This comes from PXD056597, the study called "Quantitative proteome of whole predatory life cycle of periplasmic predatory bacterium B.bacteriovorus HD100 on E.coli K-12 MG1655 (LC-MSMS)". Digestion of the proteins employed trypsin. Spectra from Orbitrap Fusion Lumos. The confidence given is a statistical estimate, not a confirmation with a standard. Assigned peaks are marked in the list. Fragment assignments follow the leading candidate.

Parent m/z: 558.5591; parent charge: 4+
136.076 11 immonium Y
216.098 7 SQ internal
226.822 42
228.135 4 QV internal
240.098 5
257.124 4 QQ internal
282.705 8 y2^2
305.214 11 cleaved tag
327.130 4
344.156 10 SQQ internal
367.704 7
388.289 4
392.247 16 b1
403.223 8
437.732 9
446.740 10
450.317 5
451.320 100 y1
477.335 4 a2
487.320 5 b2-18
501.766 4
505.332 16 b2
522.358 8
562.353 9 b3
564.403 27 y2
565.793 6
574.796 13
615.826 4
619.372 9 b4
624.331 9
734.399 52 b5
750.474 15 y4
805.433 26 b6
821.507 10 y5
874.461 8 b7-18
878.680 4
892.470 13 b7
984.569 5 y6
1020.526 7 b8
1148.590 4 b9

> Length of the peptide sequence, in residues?
It has 16 residues.

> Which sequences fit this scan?
[TMTpro]-SIGGDASQQVYAGELK[TMTpro]
Est. probability: 0.99

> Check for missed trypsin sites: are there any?
None.

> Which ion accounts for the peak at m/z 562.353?
The ion observed at m/z 562.353 is b3. It represents the first 3 residues (SIG), charge 1+.

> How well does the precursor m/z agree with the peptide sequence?
The calculated m/z equals 558.5595; accordingly, the error equals -0.8 ppm.

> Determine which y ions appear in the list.
y1, y2, y4, y5 and y6.